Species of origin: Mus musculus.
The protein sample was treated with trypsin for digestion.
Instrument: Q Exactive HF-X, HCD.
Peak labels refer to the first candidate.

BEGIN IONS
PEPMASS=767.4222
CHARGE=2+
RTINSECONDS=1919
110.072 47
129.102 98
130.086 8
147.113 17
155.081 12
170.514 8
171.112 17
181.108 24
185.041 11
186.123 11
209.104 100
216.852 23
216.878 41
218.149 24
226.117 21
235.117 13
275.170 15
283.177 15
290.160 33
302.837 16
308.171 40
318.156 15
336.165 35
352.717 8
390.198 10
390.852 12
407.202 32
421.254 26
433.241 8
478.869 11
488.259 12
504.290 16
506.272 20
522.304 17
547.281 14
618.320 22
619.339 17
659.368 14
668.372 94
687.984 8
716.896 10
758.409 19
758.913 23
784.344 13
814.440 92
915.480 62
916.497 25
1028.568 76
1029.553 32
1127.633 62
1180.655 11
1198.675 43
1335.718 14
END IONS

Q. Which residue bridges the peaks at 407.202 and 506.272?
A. A residue mass of 99.068, that of valine (V), matches the observed gap of 99.070.

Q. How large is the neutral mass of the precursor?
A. Taking the proton mass 1.00728 off the m/z and then multiplying by 2 gives 1532.830 Da.

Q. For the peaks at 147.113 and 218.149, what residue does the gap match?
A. The gap equals 71.036 and corresponds to alanine (A), which has a residue mass of 71.037.

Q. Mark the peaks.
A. [(110.072, "Imm-H"), (129.102, "y1-H2O"), (130.086, "y1-NH3"), (147.113, "y1"), (171.112, "a2"), (181.108, "internal HA-CO"), (209.104, "internal HA"), (218.149, "y2"), (235.117, "internal PH"), (308.171, "a3"), (318.156, "b3-H2O"), (336.165, "b3"), (407.202, "b4"), (421.254, "internal HAVL"), (433.241, "y4"), (488.259, "b5-H2O"), (506.272, "b5"), (547.281, "y5"), (618.320, "y6"), (659.368, "y13-H2O^2+"), (668.372, "y13^2+"), (716.896, "y14^2+"), (758.409, "parent-H2O^2+"), (758.913, "parent-NH3^2+"), (814.440, "y8"), (915.480, "y9"), (1028.568, "y10"), (1127.633, "y11"), (1180.655, "y12-H2O"), (1198.675, "y12"), (1335.718, "y13")]

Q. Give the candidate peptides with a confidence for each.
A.
#1 TPHAVLTPVANSQAK [0.99]

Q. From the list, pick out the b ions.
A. b3, b4 and b5.